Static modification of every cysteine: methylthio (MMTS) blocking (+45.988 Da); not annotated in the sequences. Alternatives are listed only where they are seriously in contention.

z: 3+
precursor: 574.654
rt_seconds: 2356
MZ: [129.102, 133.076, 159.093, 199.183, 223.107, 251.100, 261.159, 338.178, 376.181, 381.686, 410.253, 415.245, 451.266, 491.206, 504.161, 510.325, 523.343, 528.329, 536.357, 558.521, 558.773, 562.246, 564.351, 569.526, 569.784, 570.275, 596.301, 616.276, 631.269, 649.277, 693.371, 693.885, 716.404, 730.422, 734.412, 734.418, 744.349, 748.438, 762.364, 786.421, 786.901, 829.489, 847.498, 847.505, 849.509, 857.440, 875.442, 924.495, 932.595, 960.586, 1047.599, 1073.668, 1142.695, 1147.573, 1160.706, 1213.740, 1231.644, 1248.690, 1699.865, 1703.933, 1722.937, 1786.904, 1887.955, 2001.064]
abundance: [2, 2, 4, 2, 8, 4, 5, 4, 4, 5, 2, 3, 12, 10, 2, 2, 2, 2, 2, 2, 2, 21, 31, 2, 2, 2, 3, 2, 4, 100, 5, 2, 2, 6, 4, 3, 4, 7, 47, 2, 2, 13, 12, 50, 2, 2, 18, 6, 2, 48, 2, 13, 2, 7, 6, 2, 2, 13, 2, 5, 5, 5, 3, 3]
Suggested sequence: ISHLIPSVLLSADDNK (prob. 0.99)
Modified residues: none; Molecular formula: C76H128N20O25; Calculated monoisotopic mass: 1720.9359 Da; Share of listed intensity explained: 77%; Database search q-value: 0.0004; Taxon: Trypanosoma brucei; Measured neutral mass: 1720.940 Da; Residues the ladder does not order: I1-H3, P6-S7, N15-K16
Explained peaks:
* 261.159 = y2 +NK
* 376.181 = y3 +D
* 491.206 = y4 +D
* 562.246 = y5 +A
* 649.277 = y6 +S
* 762.364 = y7 +L
* 381.686 = y7(2+)
* 875.442 = y8 +L
* 338.178 = b3 +ISH
* 451.266 = b4 +L
* 564.351 = b5 +I
* 748.438 = b7 +PS
* 847.505 = b8 +V
* 960.586 = b9 +L
* 1073.668 = b10 +L
* 1160.706 = b11 +S
* 129.102 = y1-H2O
* 631.269 = y6-H2O
* 744.349 = y7-H2O
* 857.440 = y8-H2O
* 730.422 = b7-H2O
* 829.489 = b8-H2O
* 415.245 = b8-H2O(2+)
* 528.329 = b10-H2O(2+)
* 1142.695 = b11-H2O
* 1213.740 = b12-H2O
* 536.357 = a5
* 932.595 = a9
* 510.325 = internal PSVLL

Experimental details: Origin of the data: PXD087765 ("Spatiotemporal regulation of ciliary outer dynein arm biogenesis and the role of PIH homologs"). The sample was prepared from Trypanosoma brucei. Sample details: genotype: PIH1D1 RNAi knockdown. Peptides were generated by digestion with trypsin. Spectrometer: TripleTOF 5600.